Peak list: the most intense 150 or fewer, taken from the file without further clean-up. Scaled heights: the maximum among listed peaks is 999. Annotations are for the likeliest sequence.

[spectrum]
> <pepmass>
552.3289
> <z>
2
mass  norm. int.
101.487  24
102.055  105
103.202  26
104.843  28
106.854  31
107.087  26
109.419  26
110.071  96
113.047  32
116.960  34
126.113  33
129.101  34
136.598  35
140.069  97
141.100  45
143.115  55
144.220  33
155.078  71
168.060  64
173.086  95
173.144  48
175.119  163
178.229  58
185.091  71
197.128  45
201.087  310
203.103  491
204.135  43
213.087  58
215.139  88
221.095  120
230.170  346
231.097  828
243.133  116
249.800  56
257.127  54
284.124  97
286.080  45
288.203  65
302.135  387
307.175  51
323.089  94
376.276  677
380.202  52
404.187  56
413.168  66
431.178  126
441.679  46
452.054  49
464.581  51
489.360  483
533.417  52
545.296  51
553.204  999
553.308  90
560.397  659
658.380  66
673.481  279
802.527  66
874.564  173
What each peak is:
y_1: 376.276
y_2: 489.360
y_3: 560.397
y_4: 673.481
y_5: 802.527
b_2: 231.097
b_3: 302.135
b_4: 431.178
b_2-H2O: 213.087
b_3-H2O: 284.124
b_4-H2O: 413.168
a_2: 203.103
internal EA: 201.087
internal EI-CO: 215.139
internal EI: 243.133
imm E: 102.055
whole tag: 230.170
Call: TEAEIALK(tmt) (0.99)
Mods: a TMT 6/10/11-plex tag on K8
Molecular formula: C46[13C]4H87N10[15N]O16
Calculated mass: 1102.6437 Da
Mass error: -0.4 ppm
Matched intensity: 60%
Protein match: Plectin (PLEC, Q15149)
Position in protein: 1987-1994
Organism: Homo sapiens
Precursor neutral mass: 1102.643 Da
Order not shown by the fragments: T1-E2

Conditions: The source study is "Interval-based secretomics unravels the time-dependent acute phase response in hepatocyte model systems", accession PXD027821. The specimen is from Homo sapiens. Conditions of this sample: material: secretome (cell culture supernatant). Digestion protease: trypsin. The spectra were recorded on Q Exactive.